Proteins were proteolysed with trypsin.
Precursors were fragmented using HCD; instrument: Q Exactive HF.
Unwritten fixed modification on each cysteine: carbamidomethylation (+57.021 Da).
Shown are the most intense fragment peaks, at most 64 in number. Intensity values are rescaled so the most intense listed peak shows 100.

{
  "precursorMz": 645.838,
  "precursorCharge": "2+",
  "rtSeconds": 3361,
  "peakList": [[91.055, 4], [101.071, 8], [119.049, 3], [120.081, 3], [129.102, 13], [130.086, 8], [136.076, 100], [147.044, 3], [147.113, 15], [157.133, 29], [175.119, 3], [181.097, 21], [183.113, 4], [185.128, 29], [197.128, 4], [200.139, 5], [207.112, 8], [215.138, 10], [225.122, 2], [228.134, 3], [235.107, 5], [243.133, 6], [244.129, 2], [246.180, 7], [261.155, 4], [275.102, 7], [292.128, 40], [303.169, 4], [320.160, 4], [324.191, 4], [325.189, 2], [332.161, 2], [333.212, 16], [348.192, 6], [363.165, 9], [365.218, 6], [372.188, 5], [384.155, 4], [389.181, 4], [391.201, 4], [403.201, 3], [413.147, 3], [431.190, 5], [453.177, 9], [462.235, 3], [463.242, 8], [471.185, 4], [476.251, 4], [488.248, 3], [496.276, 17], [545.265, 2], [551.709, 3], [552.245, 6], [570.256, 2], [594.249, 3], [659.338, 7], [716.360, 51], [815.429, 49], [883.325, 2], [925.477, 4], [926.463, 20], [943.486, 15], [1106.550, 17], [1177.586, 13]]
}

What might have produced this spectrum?
IAYQVGYYSVK (high, 99%)

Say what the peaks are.
147.11 (y1) | 246.18 (y2) | 333.21 (y3) | 496.28 (y4) | 659.34 (y5) | 716.36 (y6) | 815.43 (y7) | 943.49 (y8) | 1106.55 (y9) | 1177.59 (y10) | 185.13 (b2) | 348.19 (b3) | 476.25 (b4) | 129.10 (y1-H2O) | 130.09 (y1-NH3) | 925.48 (y8-H2O) | 926.46 (y8-NH3) | 463.24 (y8-H2O++) | 545.27 (y9-NH3++) | 157.13 (a2) | 200.14 (QV-CO internal) | 207.11 (AY-CO internal) | 228.13 (QV internal) | 235.11 (AY internal) | 292.13 (YQ internal) | 320.16 (VGY internal) | 363.17 (AYQ internal) | 384.16 (GYY internal) | 462.24 (AYQV internal) | 471.19 (GYYS internal) | 101.07 (imm(Q)) | 136.08 (imm(Y))